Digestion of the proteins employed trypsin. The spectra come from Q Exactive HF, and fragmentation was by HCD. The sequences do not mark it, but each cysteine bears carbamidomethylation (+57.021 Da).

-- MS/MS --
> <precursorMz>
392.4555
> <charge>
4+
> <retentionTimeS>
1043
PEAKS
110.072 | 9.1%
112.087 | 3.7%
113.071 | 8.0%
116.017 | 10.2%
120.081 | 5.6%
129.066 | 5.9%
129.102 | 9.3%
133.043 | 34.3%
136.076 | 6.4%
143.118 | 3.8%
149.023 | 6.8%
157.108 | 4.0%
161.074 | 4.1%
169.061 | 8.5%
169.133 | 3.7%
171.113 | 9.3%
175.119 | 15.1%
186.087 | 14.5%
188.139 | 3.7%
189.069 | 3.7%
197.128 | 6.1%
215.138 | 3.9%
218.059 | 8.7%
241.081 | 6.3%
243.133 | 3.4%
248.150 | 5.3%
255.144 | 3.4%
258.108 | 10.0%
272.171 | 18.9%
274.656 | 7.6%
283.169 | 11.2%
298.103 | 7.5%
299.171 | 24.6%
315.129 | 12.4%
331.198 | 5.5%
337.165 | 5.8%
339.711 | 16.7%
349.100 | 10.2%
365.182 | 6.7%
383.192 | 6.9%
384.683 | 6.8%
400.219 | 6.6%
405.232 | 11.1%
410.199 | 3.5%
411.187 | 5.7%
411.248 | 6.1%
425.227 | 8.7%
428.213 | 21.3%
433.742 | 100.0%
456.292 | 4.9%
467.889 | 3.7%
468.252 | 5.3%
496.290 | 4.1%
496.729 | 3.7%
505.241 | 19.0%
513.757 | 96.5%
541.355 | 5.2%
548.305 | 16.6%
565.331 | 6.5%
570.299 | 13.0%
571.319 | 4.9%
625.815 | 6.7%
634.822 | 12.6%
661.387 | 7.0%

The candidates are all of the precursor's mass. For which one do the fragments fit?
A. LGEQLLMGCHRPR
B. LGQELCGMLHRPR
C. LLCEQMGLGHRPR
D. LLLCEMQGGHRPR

Option B, LGQELCGMLHRPR. Matched b and y ion counts: 8 for A, 13 for B, 4 for C and 4 for D.

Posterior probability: 99%
Annotated peaks: 110.07 -> Imm-H; 112.09 -> Imm-R-NH3; 133.04 -> Imm-C(cam); 143.12 -> a_2; 157.11 -> y_1-H2O; 161.07 -> internal GM-CO; 171.11 -> b_2; 175.12 -> y_1; 186.09 -> internal GQ; 189.07 -> internal GM; 215.14 -> internal EL-CO; 218.06 -> internal CG; 243.13 -> internal EL; 255.14 -> y_2-NH3; 258.11 -> internal QE; 272.17 -> y_2; 274.66 -> y_4-NH3++; 283.17 -> y_4++; 299.17 -> b_3; 315.13 -> internal GQE; 331.20 -> y_5-NH3++; 339.71 -> y_5++; 349.10 -> internal CGM; 400.22 -> a_4; 405.23 -> y_6++; 410.20 -> b_4-H2O; 411.19 -> b_4-NH3; 411.25 -> y_3-NH3; 425.23 -> y_7-NH3++; 428.21 -> b_4; 433.74 -> y_7++; 505.24 -> y_8-NH3++; 513.76 -> y_8++; 548.31 -> y_4-NH3; 565.33 -> y_4; 570.30 -> y_9++; 625.82 -> y_10-H2O++; 634.82 -> y_10++; 661.39 -> y_5-NH3